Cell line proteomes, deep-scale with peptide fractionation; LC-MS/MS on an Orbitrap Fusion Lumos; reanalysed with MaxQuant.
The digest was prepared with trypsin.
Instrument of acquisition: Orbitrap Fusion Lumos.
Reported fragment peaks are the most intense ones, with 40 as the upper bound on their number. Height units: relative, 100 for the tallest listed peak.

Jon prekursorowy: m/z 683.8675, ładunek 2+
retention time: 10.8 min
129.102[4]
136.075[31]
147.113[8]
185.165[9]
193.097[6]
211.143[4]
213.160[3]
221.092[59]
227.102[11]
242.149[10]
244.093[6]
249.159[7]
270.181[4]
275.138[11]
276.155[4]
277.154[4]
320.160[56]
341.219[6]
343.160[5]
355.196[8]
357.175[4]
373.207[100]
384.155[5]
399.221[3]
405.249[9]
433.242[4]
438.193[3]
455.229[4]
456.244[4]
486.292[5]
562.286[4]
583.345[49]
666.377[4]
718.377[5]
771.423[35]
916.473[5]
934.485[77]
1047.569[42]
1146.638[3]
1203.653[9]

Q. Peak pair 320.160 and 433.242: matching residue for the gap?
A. The gap amounts to 113.082; the matching residue is leucine or isoleucine (L/I) at residue mass 113.084.

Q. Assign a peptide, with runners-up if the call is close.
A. YGVIYSTPLPEK [very high]

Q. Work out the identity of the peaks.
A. 147.113: y1, 276.155: y2, 373.207: y3, 486.292: y4, 583.345: y5, 771.423: y7, 934.485: y8, 1047.569: y9, 1146.638: y10, 1203.653: y11, 221.092: b2, 320.160: b3, 433.242: b4, 129.102: y1-H2O, 355.196: y3-H2O, 666.377: y6-H2O, 916.473: y8-H2O, 193.097: a2, 405.249: a4, 185.165: internal VI-CO, 211.143: internal PL, 213.160: internal VI, 227.102: internal PE, 249.159: internal IY-CO, 270.181: internal GVI, 277.154: internal IY, 399.221: internal STPL, 136.075: Imm-Y

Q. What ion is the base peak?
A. The peak at m/z 373.207 is assigned to y3, which represents the last 3 residues (PEK), charge 1+.

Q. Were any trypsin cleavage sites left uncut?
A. None were missed.

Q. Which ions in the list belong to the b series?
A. b2, b3 and b4.

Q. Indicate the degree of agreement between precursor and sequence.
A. The theoretical value, m/z 683.8663, yields a relative error of +1.8 ppm.